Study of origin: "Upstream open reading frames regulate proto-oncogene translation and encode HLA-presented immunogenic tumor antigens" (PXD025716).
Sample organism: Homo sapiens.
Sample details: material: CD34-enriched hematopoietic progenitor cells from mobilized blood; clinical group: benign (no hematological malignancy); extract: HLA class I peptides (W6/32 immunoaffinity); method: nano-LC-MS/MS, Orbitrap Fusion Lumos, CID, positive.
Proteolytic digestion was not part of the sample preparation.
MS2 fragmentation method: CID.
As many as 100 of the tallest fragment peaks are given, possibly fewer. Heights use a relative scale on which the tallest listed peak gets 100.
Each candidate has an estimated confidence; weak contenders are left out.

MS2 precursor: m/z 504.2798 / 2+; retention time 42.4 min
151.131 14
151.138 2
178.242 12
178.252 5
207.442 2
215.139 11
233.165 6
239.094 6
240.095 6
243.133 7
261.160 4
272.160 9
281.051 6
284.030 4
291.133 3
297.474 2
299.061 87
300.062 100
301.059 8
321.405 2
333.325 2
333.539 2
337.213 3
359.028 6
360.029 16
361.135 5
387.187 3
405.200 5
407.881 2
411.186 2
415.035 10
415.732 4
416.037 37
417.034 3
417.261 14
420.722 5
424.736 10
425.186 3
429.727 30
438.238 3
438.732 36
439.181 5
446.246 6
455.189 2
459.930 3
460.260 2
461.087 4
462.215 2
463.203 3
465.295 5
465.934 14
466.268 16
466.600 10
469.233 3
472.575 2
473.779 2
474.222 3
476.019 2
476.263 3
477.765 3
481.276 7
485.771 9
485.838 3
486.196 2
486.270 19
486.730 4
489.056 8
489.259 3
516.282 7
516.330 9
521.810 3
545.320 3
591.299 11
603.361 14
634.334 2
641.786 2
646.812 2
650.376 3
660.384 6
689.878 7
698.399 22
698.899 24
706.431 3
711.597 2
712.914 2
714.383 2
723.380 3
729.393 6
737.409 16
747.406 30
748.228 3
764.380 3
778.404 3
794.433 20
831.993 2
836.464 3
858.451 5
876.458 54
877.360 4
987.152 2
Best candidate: FIRVSGSEL
Estimated confidence: 99%
Mods: none
Calculated monoisotopic mass: 1006.5447 Da
Cleavages seen: 6 of 8
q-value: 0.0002
Protein: 26S proteasome regulatory subunit 8 (PSMC5, P62195)
Species: Homo sapiens
Precursor neutral mass: 1006.545 Da
Peaks accounted for:
* 876.458 = b8
* 438.732 = b8²⁺
* 429.727 = b8-H2O²⁺
* 603.361 = b5
* 417.261 = b3
* 591.299 = y6
* 516.330 = b4
* 243.133 = y2-H2O
* 233.165 = a2
* 660.384 = b6
* 405.200 = y4
* 361.135 = internal-SGSE
* 858.451 = b8-H2O
* 261.160 = b2
* 387.187 = y4-H2O
* 474.222 = y5-H2O